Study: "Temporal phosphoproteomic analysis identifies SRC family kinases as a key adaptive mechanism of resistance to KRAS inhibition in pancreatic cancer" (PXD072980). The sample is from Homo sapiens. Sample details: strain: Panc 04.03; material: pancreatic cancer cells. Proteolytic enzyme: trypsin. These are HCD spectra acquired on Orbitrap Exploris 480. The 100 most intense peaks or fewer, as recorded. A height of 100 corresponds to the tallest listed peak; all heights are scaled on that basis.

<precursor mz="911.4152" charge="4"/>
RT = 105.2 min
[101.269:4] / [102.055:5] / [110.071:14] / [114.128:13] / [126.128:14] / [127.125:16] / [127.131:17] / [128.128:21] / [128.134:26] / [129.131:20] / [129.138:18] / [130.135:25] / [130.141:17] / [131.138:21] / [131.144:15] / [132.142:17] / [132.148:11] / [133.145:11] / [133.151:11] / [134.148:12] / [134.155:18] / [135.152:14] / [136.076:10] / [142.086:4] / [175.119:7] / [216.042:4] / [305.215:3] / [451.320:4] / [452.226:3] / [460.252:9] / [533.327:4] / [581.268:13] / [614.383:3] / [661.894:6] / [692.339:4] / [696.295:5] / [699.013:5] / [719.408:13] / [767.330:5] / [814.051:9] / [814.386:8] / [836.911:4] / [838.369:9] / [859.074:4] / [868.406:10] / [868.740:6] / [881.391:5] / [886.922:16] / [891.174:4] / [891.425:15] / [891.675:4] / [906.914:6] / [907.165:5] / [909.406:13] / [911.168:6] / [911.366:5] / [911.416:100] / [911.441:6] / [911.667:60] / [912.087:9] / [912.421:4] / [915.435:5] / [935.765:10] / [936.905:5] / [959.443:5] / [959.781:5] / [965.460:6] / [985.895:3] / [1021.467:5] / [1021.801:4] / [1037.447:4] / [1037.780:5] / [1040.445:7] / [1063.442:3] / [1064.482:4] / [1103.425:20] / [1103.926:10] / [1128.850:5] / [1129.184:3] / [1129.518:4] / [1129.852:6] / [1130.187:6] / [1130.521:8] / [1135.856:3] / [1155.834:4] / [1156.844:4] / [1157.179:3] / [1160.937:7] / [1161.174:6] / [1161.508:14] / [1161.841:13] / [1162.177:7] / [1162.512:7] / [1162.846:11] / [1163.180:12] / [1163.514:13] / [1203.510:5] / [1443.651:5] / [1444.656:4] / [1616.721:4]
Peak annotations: imm E (102.055) | tag reporter (126.128) | tag reporter (127.125) | tag reporter (127.131) | tag reporter (128.128) | tag reporter (128.134) | tag reporter (129.131) | tag reporter (129.138) | tag reporter (130.135) | tag reporter (130.141) | tag reporter (131.138) | tag reporter (131.144) | tag reporter (132.142) | tag reporter (132.148) | tag reporter (133.145) | tag reporter (133.151) | tag reporter (134.148) | tag reporter (134.155) | tag reporter (135.152) | imm Y (136.076) | y_1 (175.119) | imm Y(ph) (216.042) | cleaved tag (305.215) | y_3 (452.226) | b_2 (533.327) | y_4 (581.268) | b_6(2+) (661.894) | y_5 (696.295) | b_11(3+) (699.013) | b_7(2+) (719.408) | y_6 (767.330) | b_14(3+) (814.051) | b_14(3+) isotope (814.386) | y_7 (838.369) | b_15(3+) (868.406) | b_15(3+) isotope (868.740) | precursor-H3PO4(4+) (886.922) | precursor-H2O(4+) (906.914) | precursor-NH3(4+) (907.165) | y_8 (909.406) | precursor(4+) (911.416) | precursor(4+) isotope (911.667) | b_17(3+) (935.765) | b_18(3+) (959.443) | b_18(3+) isotope (959.781) | b_20(3+) (1021.467) | b_20(3+) isotope (1021.801) | y_22(3+) (1037.447) | y_22(3+) isotope (1037.780) | y_9 (1040.445) | b_21(3+) (1064.482) | y_17(2+) (1103.425) | y_17(2+) isotope (1103.926) | y_18(2+) (1160.937) | y_10 (1203.510)
Leading candidate: (+304.21)-LDK(+304.21)ELDDY(+79.97)REESEEYMAAADEYNR
Est. probability: 0.75
Not ruled out: (+304.21)-LDK(+304.21)ELDDYREES(+79.97)EEYMAAADEYNR (prob. 0.20)
The site of the modification is ambiguous.
Organism: Homo sapiens | Observed mass: 3641.632 Da